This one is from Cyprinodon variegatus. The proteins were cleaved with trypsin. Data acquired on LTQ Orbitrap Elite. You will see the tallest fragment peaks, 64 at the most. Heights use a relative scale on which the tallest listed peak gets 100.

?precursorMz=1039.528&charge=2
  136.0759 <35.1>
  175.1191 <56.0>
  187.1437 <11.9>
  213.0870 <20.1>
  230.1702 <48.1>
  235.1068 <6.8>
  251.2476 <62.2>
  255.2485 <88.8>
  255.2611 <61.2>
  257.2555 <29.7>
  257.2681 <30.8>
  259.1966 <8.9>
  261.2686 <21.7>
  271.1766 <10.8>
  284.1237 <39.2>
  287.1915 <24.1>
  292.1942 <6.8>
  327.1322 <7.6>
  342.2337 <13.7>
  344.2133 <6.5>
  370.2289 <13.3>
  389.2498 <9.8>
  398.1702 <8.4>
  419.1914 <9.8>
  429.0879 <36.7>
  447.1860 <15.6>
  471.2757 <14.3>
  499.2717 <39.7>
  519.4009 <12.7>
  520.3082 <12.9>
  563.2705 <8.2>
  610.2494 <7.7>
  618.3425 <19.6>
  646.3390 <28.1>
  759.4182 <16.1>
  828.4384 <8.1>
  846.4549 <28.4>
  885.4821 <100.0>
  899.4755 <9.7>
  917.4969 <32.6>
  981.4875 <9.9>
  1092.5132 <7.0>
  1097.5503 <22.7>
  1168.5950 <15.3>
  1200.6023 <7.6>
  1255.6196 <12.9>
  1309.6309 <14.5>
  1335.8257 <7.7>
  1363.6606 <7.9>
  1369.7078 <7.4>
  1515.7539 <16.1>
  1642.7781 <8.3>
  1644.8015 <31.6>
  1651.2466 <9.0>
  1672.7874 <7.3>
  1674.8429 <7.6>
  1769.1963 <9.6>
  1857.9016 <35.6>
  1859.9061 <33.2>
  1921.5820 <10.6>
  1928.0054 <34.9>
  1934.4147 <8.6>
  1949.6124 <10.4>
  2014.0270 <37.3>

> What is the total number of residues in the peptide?
It contains 16 residues.

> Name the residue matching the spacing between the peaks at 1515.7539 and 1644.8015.
The interval measures 129.0476 and matches glutamate (E), residue mass 129.0426.

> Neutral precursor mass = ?
Mass (neutral) 2077.041 Da, computed as (m/z − 1.00728) × 2.

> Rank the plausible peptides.
#1 [TMT6plex]-GM[Oxidation]EFLSAPDAYYVTLR, probability 99%

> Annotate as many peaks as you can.
136.0759: imm(Y) | 175.1191: y1 | 230.1702: tag ion | 259.1966: a1 | 271.1766: y2-NH3 | 284.1237: internal APD | 287.1915: b1 | 370.2289: b2-CH4SO | 389.2498: y3 | 398.1702: internal AYY | 447.1860: internal PDAY | 499.2717: b3-CH4SO | 563.2705: b3 | 610.2494: internal PDAYY | 646.3390: b4-CH4SO | 759.4182: b5-CH4SO | 846.4549: b6-CH4SO | 885.4821: y7 | 981.4875: b7 | 1097.5503: y9 | 1168.5950: y10 | 1200.6023: b10-CH4SO | 1255.6196: y11 | 1363.6606: b11-CH4SO | 1515.7539: y13 | 1644.8015: y14

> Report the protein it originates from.
4-hydroxyphenylpyruvate dioxygenase (A0A3Q2E635), residues 286 to 301; the same sequence is also encoded elsewhere (other genes: 1).